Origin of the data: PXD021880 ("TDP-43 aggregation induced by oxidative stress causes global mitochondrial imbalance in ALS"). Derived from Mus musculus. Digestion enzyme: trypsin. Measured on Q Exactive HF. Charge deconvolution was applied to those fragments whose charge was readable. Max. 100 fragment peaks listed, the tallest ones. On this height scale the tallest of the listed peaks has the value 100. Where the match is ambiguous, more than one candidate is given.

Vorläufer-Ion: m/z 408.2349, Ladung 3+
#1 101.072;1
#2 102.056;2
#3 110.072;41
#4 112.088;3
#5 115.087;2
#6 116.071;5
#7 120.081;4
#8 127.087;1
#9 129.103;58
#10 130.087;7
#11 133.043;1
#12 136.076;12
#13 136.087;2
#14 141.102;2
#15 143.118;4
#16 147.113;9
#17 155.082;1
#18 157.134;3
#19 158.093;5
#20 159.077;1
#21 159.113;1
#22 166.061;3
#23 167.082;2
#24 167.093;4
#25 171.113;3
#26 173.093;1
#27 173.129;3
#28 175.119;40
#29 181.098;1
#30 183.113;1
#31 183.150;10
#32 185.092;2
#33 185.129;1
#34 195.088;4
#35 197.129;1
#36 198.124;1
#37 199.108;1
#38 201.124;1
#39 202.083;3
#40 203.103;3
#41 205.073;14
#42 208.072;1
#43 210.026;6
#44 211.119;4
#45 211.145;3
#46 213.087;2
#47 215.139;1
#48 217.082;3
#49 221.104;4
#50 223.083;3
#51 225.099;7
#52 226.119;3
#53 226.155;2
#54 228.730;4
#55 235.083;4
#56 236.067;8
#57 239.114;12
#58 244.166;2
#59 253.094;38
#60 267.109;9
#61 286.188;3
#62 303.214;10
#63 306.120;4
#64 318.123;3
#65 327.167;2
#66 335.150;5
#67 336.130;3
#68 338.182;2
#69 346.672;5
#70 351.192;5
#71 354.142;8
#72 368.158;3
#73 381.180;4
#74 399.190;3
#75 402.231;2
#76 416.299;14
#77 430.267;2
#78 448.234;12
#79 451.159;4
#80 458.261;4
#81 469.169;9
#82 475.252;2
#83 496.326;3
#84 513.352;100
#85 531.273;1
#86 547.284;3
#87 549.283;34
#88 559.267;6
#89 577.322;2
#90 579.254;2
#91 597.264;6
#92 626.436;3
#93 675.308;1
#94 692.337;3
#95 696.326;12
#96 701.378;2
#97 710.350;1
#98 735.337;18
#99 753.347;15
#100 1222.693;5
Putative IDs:
1. DHTDKLPLKR	very strong, 99%
Modified residues: none | Calculated mass: 1221.6830 Da | Intensity explained: 50% | Backbone bonds with an ion: 8 of 9 | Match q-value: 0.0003 | Protein match: TATA box-binding protein-associated factor RNA polymerase I subunit C (Taf1c, Q6PDZ2) | Location: 785-794 | Precursor neutral mass: 1221.683 Da | Residues whose order the peaks leave open: D1-H2
What each peak is: {"110.072": "immonium H", "112.088": "immonium R-NH3", "158.093": "y1-NH3", "175.119": "y1", "183.150": "internal-LP-CO", "211.119": "internal-HT-CO", "211.145": "internal-LP", "217.082": "internal-TD", "221.104": "internal-HT-H2O", "225.099": "a2", "239.114": "internal-HT", "253.094": "b2", "286.188": "y2-NH3", "303.214": "y2", "336.130": "b3-H2O", "346.672": "b6-H2O^2", "354.142": "b3", "402.231": "parent-H2O^3", "416.299": "y3", "451.159": "b4-H2O", "458.261": "internal-TDKL", "469.169": "b4", "496.326": "y4-NH3", "513.352": "y4", "579.254": "b5-H2O", "597.264": "b5", "626.436": "y5", "692.337": "b6-H2O", "710.350": "b6", "1222.693": "parent"}